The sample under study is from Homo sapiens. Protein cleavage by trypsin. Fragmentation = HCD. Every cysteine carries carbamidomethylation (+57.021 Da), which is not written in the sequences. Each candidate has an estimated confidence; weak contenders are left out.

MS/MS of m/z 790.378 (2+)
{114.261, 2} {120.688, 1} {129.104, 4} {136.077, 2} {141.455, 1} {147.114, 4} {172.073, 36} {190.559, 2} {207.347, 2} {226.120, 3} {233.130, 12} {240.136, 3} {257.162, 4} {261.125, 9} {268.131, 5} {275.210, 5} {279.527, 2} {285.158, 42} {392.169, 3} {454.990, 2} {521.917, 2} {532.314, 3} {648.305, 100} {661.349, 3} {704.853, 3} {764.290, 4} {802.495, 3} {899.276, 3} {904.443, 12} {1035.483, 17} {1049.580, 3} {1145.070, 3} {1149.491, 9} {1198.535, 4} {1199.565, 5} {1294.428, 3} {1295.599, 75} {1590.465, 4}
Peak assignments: 129.10 y1-H2O | 136.08 Y immonium | 147.11 y1 | 172.07 b2 | 233.13 internal PY-CO | 257.16 a3 | 261.13 internal PY | 268.13 b3-NH3 | 275.21 y2 | 285.16 b3 | 392.17 internal PYM | 532.31 y4 | 648.31 y10²⁺ | 661.35 y5 | 704.85 y11²⁺ | 904.44 y7 | 1035.48 y8 | 1295.60 y10
Plausible peptides:
1. NGIPYMNEEQEKK [99%]
Chemical formula: C67H106N18O24S
Calculated monoisotopic mass: 1578.7348 Da
Share of listed intensity explained: 85%
Measured neutral mass: 1578.741 Da
Order not shown by the fragments: N1-G2, P4-Y5, N7-E8, Q10-E11